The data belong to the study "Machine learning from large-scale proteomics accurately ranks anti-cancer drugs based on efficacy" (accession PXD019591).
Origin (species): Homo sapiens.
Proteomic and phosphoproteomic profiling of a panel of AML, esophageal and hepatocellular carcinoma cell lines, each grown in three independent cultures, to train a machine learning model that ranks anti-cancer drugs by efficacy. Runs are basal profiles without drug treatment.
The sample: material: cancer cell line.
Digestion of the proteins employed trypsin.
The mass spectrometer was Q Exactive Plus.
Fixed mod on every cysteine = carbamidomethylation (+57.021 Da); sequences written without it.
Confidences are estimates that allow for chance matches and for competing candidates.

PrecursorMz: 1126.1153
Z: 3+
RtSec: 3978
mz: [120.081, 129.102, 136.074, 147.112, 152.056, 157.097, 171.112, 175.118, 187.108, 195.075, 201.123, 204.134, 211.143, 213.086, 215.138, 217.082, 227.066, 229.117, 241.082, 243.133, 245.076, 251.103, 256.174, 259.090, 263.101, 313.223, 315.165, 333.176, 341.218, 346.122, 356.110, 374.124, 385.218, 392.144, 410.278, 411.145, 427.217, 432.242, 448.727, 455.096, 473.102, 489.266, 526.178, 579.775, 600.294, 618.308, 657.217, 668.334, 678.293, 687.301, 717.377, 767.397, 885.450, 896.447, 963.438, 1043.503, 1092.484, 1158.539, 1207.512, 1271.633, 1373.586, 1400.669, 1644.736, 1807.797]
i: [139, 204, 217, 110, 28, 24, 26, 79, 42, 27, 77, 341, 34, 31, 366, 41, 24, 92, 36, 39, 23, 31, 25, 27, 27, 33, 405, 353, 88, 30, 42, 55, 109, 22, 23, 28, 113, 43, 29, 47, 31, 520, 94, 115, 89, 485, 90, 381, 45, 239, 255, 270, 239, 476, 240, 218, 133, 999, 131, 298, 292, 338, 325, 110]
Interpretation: VREPGEVEFDIEEDYT(ph)T(ph)DEDMVEGVEGK 0.60; alternatively VREPGEVEFDIEEDY(ph)T(ph)TDEDMVEGVEGK 0.25; alternatively VREPGEVEFDIEEDY(ph)TT(ph)DEDMVEGVEGK 0.15
Species: Homo sapiens; Measured neutral mass: 3375.324 Da
Labelled peaks (top candidate):
- 147.112: y1
- 204.134: y2
- 333.176: y3
- 432.242: y4
- 489.266: y5
- 618.308: y6
- 717.377: y7
- 963.438: y9
- 1092.484: y10
- 1207.512: y11
- 256.174: b2
- 385.218: b3
- 668.334: b6
- 767.397: b7
- 896.447: b8
- 448.727: b8^2+
- 1043.503: b9
- 1158.539: b10
- 579.775: b10^2+
- 1271.633: b11
- 1400.669: b12
- 1644.736: b14
- 1807.797: b15
- 129.102: y1-H2O
- 187.108: y2-NH3
- 315.165: y3-H2O
- 600.294: y6-H2O
- 120.081: b2-NH3^2+
- 157.097: GV internal
- 201.123: EV-CO internal
- 215.138: IE-CO internal
- 217.082: ED-CO internal
- 227.066: ED-H2O internal
- 229.117: EV internal
- 241.082: EE-H2O internal
- 243.133: IE internal
- 245.076: ED internal
- 259.090: EE internal
- 263.101: FD internal
- 392.144: EFD internal
- 136.074: imm(Y)